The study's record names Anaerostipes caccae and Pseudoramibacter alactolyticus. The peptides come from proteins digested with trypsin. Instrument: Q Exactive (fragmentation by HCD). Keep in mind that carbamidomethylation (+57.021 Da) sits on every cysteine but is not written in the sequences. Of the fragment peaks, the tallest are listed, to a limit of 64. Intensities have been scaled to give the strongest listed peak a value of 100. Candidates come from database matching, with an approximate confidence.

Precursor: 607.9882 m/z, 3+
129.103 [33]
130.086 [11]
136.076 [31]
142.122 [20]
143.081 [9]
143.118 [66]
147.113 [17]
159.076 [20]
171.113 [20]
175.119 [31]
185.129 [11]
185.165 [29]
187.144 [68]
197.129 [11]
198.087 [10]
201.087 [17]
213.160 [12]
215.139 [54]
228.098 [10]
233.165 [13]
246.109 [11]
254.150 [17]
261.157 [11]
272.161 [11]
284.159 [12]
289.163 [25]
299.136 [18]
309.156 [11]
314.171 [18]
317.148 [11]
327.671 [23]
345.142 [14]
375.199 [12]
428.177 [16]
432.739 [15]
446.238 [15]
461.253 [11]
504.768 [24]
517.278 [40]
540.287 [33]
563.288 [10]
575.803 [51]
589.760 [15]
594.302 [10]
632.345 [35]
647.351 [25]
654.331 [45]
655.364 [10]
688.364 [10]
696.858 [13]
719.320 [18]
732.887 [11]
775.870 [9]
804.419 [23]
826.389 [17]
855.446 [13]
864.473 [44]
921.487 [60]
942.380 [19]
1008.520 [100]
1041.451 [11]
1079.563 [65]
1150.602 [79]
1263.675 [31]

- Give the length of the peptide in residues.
  It has 19 residues.

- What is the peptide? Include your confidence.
  ITGSAELAASGPIHAAAER
Certainty: 0.99

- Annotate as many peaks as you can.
  int(AA) (143.081) | int(TG) (159.076) | y1+ (175.119) | int(LA) (185.129) | a2+ (187.144) | b2-H2O+ (197.129) | int(AE) (201.087) | b2+ (215.139) | int(TGS-H2O) (228.098) | int(TGS) (246.109) | b3-H2O+ (254.150) | b3+ (272.161) | int(AEL) (314.171) | int(TGSA) (317.148) | y6++ (327.671) | int(GSAE) (345.142) | y3+ (375.199) | y8++ (432.739) | y4+ (446.238) | y9++ (461.253) | y10++ (504.768) | y5+ (517.278) | y11++ (540.287) | y12++ (575.803) | y13++ (632.345) | y6+ (654.331) | y14-NH3++ (688.364) | y14++ (696.858) | y17++ (804.419) | y8+ (864.473) | y9+ (921.487) | y10+ (1008.520) | y11+ (1079.563) | y12+ (1150.602) | y13+ (1263.675)